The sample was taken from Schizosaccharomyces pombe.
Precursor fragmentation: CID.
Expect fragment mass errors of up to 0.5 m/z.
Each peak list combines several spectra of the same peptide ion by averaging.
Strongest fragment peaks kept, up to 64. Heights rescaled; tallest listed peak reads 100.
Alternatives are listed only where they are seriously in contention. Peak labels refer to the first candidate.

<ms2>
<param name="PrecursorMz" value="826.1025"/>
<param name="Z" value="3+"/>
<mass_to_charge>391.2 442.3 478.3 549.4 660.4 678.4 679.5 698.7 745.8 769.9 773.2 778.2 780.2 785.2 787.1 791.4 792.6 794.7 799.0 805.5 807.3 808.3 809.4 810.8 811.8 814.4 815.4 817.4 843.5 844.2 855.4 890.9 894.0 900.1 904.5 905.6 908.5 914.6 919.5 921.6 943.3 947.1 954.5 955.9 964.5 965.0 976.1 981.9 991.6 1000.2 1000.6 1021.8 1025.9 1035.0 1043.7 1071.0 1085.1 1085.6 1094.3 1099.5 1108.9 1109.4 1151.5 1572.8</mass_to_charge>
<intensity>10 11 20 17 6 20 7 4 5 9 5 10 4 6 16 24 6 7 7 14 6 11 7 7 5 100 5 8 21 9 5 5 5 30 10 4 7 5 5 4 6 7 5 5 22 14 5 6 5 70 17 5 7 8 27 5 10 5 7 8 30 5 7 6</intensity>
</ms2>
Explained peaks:
391.2	y3
478.3	y4
549.4	y5
660.4	y6-H2O
678.4	y6
679.5	y6 iso1
778.2	b15-H2O^2+
787.1	b15^2+
791.4	y7
792.6	y7 iso1
805.5	a8
843.5	b16^2+
900.1	b17^2+
904.5	y8
914.6	y17^2+
964.5	b18^2+
1000.2	b19^2+
1021.8	y19^2+
1043.7	b20^2+
1085.1	b21-H2O^2+
1094.3	b21^2+
1108.9	y21^2+
1572.8	b15
Rank 1: FISSTLLALVSSHSEILEASTDR - 98%
Chemical formula: C108H178N28O38; Theoretical neutral mass: 2475.2857 Da; Protein: ARS-binding protein 2 (abp2, Q9USY4); Protein positions: 419-441; Species: Schizosaccharomyces pombe